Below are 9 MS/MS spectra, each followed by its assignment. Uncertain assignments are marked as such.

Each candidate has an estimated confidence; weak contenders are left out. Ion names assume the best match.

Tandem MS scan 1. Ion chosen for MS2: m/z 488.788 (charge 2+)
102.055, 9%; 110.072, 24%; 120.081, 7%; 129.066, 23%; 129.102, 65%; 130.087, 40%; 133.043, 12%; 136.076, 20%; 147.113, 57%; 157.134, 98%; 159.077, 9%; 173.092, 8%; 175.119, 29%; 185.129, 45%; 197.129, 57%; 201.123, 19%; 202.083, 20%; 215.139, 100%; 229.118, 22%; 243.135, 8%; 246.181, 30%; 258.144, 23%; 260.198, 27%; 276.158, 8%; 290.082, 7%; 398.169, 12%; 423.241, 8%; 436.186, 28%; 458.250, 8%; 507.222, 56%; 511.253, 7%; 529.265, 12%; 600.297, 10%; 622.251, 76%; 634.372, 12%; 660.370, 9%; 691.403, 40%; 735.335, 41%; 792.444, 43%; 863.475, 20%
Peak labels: 147.113 is y1+ +K; 246.181 is y2+ +V; 634.372 is y6+; 691.403 is y7+ +G; 792.444 is y8+ +T; 863.475 is y9+ +A; 185.129 is b2+ +LA; 129.102 is y1-H2O+; 130.087 is y1-NH3+; 423.241 is y9-H2O++; 600.297 is b7-H2O+; 157.134 is a2+
Rank 1: LATGSSTIVK - 99%
Precursor neutral mass: 975.561 Da
Stretches of unproven order: S5-I8

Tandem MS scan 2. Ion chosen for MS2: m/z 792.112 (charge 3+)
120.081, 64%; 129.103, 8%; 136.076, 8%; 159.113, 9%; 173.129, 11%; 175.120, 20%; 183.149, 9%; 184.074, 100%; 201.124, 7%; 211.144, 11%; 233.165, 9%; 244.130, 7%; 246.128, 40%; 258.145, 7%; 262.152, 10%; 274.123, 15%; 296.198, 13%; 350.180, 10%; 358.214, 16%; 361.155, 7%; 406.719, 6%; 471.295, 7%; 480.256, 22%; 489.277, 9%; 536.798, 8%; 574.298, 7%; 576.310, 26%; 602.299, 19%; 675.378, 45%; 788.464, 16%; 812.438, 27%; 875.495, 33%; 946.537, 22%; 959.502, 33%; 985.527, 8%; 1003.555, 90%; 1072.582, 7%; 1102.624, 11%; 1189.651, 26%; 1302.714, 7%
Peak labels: 175.120 is y1+ +R; 262.152 is y2+ +S; 489.277 is y4+ +NL; 576.310 is y5+ +S; 675.378 is y6+ +V; 788.464 is y7+ +I; 875.495 is y8+ +S; 946.537 is y9+ +A; 1003.555 is y10+ +G; 1102.624 is y11+ +V; 1189.651 is y12+ +S; 274.123 is b2+ +C[Carbamidomethyl]L; 361.155 is b3+ +S; 602.299 is b6+ +GLA; 812.438 is b8+ +PI; 959.502 is b9+ +F; 1072.582 is b10+ +L; 358.214 is y3-NH3+; 246.128 is a2+; 173.129 is internal LS-CO; 183.149 is internal PI-CO; 201.124 is internal LS; 211.144 is internal PI; 244.130 is internal SVG; 258.145 is internal LSG; 471.295 is internal PIFL; 120.081 is immonium F
Rank 1: C[Carbamidomethyl]LSGLAPIFLLSVGASIVSNLSR - 99%
Precursor neutral mass: 2373.314 Da
Stretches of unproven order: C1-L2, G4-A6, P7-I8, N20-L21

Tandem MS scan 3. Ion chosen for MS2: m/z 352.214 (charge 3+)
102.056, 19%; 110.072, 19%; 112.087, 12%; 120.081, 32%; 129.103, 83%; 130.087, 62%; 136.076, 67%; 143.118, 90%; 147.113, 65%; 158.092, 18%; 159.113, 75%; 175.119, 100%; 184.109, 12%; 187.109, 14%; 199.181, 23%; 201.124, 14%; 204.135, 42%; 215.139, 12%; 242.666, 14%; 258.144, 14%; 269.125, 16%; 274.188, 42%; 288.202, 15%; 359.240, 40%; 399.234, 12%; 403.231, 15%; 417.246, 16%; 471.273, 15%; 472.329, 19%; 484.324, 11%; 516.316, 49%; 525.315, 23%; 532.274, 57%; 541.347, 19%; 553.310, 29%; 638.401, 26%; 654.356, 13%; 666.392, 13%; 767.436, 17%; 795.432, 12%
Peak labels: 147.113 is y1+ +K; 471.273 is y8++; 666.392 is b6+; 129.103 is y1-H2O+; 130.087 is y1-NH3+; 258.144 is y2-H2O+; 199.181 is a2+; 638.401 is a6+; 102.056 is immonium E; 112.087 is immonium R-NH3
Rank 1: LLERPGLEK - 90%
Precursor neutral mass: 1053.620 Da
Stretches of unproven order: L2-G6, L7-E8

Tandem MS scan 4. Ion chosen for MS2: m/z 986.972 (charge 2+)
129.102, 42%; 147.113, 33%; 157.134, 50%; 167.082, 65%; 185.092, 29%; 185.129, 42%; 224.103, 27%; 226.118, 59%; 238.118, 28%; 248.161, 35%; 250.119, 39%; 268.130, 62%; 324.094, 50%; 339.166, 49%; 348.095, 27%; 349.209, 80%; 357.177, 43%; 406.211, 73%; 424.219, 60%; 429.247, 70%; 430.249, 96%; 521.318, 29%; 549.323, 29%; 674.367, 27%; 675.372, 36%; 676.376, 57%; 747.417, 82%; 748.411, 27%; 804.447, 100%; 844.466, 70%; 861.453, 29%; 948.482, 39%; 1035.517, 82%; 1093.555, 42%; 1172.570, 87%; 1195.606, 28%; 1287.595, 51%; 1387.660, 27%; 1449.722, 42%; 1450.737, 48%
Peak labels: 147.113 is y1+ +K; 521.318 is y4+ +AFR; 747.417 is y6+ +PE; 861.453 is y7+ +N; 948.482 is y8+ +S; 1035.517 is y9+ +S; 1172.570 is y10+ +H; 1287.595 is y11+ +D; 185.129 is b2+ +AL; 129.102 is y1-H2O+; 157.134 is a2+
Rank 1: ALEDSAVDHSSNPEAFRK - 99%
Precursor neutral mass: 1971.929 Da
Stretches of unproven order: A1-L2, E3-V7, P13-E14, A15-R17

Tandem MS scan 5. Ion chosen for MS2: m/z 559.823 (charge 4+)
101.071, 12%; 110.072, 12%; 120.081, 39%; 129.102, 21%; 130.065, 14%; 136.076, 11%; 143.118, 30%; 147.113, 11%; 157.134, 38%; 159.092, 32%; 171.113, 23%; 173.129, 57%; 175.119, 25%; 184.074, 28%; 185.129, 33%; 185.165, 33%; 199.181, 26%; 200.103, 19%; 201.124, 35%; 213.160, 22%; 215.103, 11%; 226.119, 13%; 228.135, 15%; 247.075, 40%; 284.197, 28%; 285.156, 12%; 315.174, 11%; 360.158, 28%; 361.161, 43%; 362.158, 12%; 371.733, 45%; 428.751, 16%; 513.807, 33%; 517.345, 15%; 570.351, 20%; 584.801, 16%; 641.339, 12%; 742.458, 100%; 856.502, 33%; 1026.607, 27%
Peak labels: 175.119 is y1+ +R; 517.345 is y4+ +TIK; 742.458 is y6+ +PQ; 371.733 is y6++; 856.502 is y7+ +N; 428.751 is y7++; 1026.607 is y9+ +GL; 513.807 is y9++; 570.351 is y10++ +L; 201.124 is b2+ +TV; 173.129 is a2+; 143.118 is internal VA-CO; 171.113 is internal VA; 185.165 is internal VI-CO; 200.103 is internal AQ; 213.160 is internal VI; 215.103 is internal DV; 226.119 is internal PQ; 228.135 is internal LN; 284.197 is internal ILG; 285.156 is internal GLN; 101.071 is immonium Q; 159.092 is immonium W
Rank 1: TVAQLWADVILGLNPQTIKR - 90%
Precursor neutral mass: 2235.263 Da
Stretches of unproven order: T1-V2, A3-I10, G12-L13, P15-Q16, T17-K19

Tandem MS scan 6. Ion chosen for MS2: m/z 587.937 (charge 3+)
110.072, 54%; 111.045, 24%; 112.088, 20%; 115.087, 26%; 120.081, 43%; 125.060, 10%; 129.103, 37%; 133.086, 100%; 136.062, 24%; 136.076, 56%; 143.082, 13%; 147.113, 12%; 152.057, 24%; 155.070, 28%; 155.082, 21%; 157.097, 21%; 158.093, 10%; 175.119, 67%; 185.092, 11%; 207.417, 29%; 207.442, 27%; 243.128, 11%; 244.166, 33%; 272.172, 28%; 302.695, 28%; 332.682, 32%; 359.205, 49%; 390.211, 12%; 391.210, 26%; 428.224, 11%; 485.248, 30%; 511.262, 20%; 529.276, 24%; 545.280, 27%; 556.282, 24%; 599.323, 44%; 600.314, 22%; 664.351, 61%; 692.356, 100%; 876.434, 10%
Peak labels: 175.119 is y1+ +R; 359.205 is y3+ +PS; 391.210 is b3+ +YAR; 545.280 is b5+ +PG; 692.356 is b6+ +F; 876.434 is b8+ +PS; 158.093 is y1-NH3+; 428.224 is y4-H3PO4+; 529.276 is y5-H3PO4+; 600.314 is y6-H3PO4+; 112.088 is immonium R-NH3; 120.081 is immonium F; 136.076 is immonium Y
Rank 1: YARPGFPSSTATS[Phospho]PSR - 95%
Precursor neutral mass: 1760.789 Da
Stretches of unproven order: Y1-R3, P4-G5, P7-S8, S9-S13, P14-S15

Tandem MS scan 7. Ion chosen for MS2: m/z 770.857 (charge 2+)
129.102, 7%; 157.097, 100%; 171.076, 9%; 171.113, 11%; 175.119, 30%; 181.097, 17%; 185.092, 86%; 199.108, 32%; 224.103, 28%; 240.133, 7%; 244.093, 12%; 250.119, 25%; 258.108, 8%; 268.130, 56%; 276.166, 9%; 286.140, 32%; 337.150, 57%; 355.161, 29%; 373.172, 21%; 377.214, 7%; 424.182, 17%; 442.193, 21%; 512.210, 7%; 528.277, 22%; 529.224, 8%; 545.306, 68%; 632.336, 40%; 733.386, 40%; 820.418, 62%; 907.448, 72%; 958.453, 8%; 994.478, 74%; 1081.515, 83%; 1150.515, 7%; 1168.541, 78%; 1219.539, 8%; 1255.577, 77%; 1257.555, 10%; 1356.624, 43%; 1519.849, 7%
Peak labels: 175.119 is y1+ +R; 276.166 is y2+ +T; 377.214 is y3+ +T; 545.306 is y5+ +PA; 632.336 is y6+ +S; 733.386 is y7+ +T; 820.418 is y8+ +S; 907.448 is y9+ +S; 994.478 is y10+ +S; 1081.515 is y11+ +S; 1168.541 is y12+ +S; 1255.577 is y13+ +S; 1356.624 is y14+ +T; 185.092 is b2+ +SP; 286.140 is b3+ +T; 373.172 is b4+ +S; 528.277 is y5-NH3+; 268.130 is b3-H2O+; 355.161 is b4-H2O+; 442.193 is b5-H2O+; 529.224 is b6-H2O+; 157.097 is a2+; 171.113 is internal PT-CO; 181.097 is internal PT-H2O; 199.108 is internal PT
Rank 1: SPTSSSSSSTSPATTR - 99%
Precursor neutral mass: 1539.699 Da
Stretches of unproven order: S1-P2, P12-A13

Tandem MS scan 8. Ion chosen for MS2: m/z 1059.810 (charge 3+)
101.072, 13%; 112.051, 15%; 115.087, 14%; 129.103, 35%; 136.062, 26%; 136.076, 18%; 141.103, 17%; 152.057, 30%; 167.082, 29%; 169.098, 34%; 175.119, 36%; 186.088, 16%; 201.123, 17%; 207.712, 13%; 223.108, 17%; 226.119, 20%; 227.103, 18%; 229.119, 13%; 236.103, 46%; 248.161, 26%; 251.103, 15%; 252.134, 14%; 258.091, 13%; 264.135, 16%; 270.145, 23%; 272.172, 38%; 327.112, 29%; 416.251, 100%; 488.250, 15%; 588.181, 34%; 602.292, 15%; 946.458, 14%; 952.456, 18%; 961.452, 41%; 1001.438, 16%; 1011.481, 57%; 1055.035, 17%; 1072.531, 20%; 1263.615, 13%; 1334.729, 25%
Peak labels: 248.161 is y2+ +TK; 416.251 is y4+ +PA; 1055.035 is y19++; 229.119 is b2+ +DL; 129.103 is y1-H2O+; 201.123 is a2+
Rank 1: DLS[Phospho]PC[Carbamidomethyl]ASEEPTETATIEREPEPEIPATK - 45% or DLSPC[Carbamidomethyl]AS[Phospho]EEPTETATIEREPEPEIPATK - 10%
Precursor neutral mass: 3176.408 Da

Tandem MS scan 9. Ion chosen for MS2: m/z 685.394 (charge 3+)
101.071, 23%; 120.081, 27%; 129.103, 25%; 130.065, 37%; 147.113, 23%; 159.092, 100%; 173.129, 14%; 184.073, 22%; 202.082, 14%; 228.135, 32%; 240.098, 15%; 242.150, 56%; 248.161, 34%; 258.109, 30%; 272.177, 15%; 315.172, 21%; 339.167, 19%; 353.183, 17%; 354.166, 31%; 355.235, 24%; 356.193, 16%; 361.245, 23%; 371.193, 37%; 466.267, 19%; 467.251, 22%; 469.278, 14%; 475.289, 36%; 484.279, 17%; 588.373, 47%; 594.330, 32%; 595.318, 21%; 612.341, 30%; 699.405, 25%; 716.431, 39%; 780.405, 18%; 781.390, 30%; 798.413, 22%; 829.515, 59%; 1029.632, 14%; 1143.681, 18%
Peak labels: 147.113 is y1+ +K; 248.161 is y2+ +T; 361.245 is y3+ +L; 475.289 is y4+ +N; 588.373 is y5+ +L; 716.431 is y6+ +Q; 829.515 is y7+ +L; 1029.632 is y9+ +SL; 1143.681 is y10+ +N; 258.109 is b2+ +QE; 371.193 is b3+ +L; 484.279 is b4+ +L; 612.341 is b5+ +Q; 798.413 is b6+ +W; 129.103 is y1-H2O+; 699.405 is y6-NH3+; 240.098 is b2-H2O+; 353.183 is b3-H2O+; 354.166 is b3-NH3+; 466.267 is b4-H2O+; 467.251 is b4-NH3+; 594.330 is b5-H2O+; 780.405 is b6-H2O+; 781.390 is b6-NH3+; 101.071 is a1+; 184.073 is internal NS-H2O; 202.082 is internal NS; 228.135 is internal IN; 242.150 is internal LQ; 355.235 is internal LLQ; 356.193 is internal QLN; 469.278 is internal LQLN; 159.092 is immonium W
Rank 1: QELLQWINSLLQLNLTK - 99%
Precursor neutral mass: 2053.160 Da
Stretches of unproven order: Q1-E2, S9-L10

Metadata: The sample originates from Neurospora crassa. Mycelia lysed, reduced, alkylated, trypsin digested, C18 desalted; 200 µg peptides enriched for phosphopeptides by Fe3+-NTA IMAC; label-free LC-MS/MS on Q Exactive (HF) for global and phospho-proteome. Cleaved with trypsin.